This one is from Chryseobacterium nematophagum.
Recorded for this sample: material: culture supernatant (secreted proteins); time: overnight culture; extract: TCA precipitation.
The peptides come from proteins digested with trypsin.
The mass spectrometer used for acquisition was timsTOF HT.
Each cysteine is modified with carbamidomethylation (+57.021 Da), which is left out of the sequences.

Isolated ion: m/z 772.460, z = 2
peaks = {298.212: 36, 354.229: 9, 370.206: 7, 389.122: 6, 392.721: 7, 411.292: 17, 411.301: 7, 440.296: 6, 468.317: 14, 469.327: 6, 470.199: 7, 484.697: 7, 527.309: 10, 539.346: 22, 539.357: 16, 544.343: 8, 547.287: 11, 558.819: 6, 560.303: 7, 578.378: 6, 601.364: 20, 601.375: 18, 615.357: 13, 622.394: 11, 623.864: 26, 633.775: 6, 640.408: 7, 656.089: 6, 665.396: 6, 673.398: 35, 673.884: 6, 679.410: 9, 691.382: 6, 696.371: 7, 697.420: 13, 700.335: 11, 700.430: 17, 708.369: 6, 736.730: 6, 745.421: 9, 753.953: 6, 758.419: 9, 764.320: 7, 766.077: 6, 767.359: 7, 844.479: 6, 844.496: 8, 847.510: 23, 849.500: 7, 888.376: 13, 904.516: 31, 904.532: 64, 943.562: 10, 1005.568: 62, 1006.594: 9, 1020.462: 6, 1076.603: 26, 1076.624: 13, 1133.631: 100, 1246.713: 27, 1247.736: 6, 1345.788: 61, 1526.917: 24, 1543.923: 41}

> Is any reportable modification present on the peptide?
No modification to report.

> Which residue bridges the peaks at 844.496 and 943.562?
The separation is 99.066, consistent with valine (V) at residue mass 99.068.

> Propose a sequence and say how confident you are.
1) VVVIGATGFVGAQVVK | 99%

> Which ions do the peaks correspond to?
298.212 -> b3; 411.301 -> b4; 468.317 -> b5; 527.309 -> y5-NH3; 539.357 -> b6; 544.343 -> y5; 601.364 -> y6; 615.357 -> y13-NH3(2+); 622.394 -> b7-H2O; 623.864 -> y13(2+); 640.408 -> b7; 673.398 -> y14(2+); 679.410 -> b8-H2O; 697.420 -> b8; 700.430 -> y7; 844.496 -> b9; 847.510 -> y8; 904.532 -> y9; 943.562 -> b10; 1005.568 -> y10; 1076.603 -> y11; 1133.631 -> y12; 1246.713 -> y13; 1345.788 -> y14; 1543.923 -> precursor

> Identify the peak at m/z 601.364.
m/z 601.364 is assigned as y6, that is, the last 6 residues (GAQVVK), charge 1+.

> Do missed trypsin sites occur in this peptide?
No, none.